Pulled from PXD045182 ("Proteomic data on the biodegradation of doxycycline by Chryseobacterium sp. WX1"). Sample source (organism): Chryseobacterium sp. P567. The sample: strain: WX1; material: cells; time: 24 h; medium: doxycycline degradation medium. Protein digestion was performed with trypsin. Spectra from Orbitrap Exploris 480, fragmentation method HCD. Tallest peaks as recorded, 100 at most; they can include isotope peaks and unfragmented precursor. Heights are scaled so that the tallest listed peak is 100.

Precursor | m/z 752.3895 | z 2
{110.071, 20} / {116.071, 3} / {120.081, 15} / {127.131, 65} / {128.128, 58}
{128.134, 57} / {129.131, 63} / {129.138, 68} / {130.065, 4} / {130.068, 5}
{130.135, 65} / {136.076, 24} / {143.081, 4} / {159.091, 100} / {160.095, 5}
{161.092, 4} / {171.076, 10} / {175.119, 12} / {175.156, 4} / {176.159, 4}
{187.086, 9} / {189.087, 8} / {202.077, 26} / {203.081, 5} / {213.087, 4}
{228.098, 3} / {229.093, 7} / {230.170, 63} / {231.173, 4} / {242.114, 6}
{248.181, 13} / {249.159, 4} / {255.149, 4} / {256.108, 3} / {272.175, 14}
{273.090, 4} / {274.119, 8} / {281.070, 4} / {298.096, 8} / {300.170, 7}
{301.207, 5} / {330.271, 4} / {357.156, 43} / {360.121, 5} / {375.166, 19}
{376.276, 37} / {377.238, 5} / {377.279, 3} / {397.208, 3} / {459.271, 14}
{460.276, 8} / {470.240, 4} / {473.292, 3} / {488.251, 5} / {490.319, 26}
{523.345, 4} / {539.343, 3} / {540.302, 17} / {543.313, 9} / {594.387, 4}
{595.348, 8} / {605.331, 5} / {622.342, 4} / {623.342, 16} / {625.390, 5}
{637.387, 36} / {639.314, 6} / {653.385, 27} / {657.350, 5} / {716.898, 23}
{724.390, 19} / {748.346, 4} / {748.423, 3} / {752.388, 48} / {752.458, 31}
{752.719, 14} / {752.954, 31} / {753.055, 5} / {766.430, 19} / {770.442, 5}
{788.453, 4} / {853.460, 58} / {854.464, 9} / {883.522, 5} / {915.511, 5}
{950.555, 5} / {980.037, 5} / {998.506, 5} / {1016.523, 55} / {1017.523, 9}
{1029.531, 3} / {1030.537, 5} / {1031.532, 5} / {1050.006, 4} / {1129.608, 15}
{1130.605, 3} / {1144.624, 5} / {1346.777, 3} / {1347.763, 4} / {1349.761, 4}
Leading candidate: TSWLYSEFNK(tmt) (confidence 0.99)
PTMs: a TMT 6/10/11-plex tag on K10
Error: +2.4 ppm
Matched intensity: 68%
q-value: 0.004
Order not fixed by the main ion series: T1-S2
Fragment assignments: immonium F at 120.081, tag reporter at 127.131, tag reporter at 128.128, tag reporter at 128.134, tag reporter at 129.131, tag reporter at 129.138, tag reporter at 130.135, immonium Y at 136.076, immonium W at 159.091, immonium W isotope at 160.095, a2 at 161.092, b2-H2O at 171.076, b2 at 189.087, intact tag at 230.170, intact tag isotope at 231.173, int(SW-H2O) at 256.108, int(WL-CO) at 272.175, int(SW) at 274.119, int(WL) at 300.170, b3-H2O at 357.156, b3 at 375.166, y1 at 376.276, y1 isotope at 377.279, b4-H2O at 470.240, y2-NH3 at 473.292, b4 at 488.251, y2 at 490.319, y3 at 637.387, y4-H2O at 748.423, precursor++ at 752.388, y4 at 766.430, y5 at 853.460, y5 isotope at 854.464, y6-H2O at 998.506, y6 at 1016.523, y6 isotope at 1017.523, y7 at 1129.608, y7 isotope at 1130.605